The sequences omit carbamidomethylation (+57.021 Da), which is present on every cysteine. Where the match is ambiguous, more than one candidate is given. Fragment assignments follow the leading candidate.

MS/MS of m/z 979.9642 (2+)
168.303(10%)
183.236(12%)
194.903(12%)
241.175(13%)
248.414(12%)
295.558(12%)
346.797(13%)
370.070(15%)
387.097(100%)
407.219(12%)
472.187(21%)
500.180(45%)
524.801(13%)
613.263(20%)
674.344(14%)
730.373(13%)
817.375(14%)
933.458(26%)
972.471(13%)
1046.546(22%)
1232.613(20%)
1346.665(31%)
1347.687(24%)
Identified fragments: 370.070: b3-NH3; 387.097: b3; 472.187: a4; 500.180: b4; 613.263: b5; 730.373: y12^2+; 933.458: y8; 1046.546: y9; 1232.613: y10; 1346.665: y11
Possible sequences:
1. CN(-nh3)EIINWLDKNQTAEK | 40%
Observed mass: 1957.914 Da

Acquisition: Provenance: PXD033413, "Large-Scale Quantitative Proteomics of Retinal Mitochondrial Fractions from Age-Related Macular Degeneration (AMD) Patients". Species sampled: Homo sapiens. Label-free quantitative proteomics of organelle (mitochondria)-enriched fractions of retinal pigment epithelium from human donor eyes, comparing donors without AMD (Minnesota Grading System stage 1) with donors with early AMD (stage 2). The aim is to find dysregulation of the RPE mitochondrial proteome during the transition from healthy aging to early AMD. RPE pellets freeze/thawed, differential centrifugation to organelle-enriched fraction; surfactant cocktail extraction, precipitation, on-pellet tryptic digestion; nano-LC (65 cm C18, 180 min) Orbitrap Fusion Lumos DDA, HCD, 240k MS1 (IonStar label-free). Sample conditions: material: retinal pigment epithelium, organelle-enriched fraction; clinical group: no AMD (Minnesota Grading System stage 1). Protease used: trypsin. The instrument in this experiment was Orbitrap Fusion Lumos.